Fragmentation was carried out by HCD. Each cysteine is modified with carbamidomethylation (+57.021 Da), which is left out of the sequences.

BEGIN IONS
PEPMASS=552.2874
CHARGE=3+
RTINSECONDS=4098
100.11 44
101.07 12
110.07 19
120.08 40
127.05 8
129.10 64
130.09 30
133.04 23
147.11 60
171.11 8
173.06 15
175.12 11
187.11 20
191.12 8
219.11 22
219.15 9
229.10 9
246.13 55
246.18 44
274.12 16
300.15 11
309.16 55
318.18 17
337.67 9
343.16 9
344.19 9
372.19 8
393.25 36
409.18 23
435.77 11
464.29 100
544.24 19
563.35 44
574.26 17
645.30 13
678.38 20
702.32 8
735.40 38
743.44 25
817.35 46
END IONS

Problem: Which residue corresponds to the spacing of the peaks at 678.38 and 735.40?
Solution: The residue matching the gap of 57.02 is glycine (G), residue mass 57.02.

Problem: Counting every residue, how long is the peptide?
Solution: Residue count: 15.

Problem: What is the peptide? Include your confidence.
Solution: FKCLKDGAGDVAFVK
Confidence: high
Alternative assignments: none in contention

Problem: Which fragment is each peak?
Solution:
147.11: y1
246.18: y2
393.25: y3
464.29: y4
563.35: y5
678.38: y6
735.40: y7
129.10: y1-H2O
130.09: y1-NH3
318.18: internal VAF
343.16: internal AGDV
372.19: internal KDGA
120.08: imm. F
133.04: imm. C(cam)

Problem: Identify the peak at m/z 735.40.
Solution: m/z 735.40 corresponds to y7, i.e. the last 7 residues (GDVAFVK), charge 1+.

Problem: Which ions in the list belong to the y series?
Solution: y1, y2, y3, y4, y5, y6 and y7.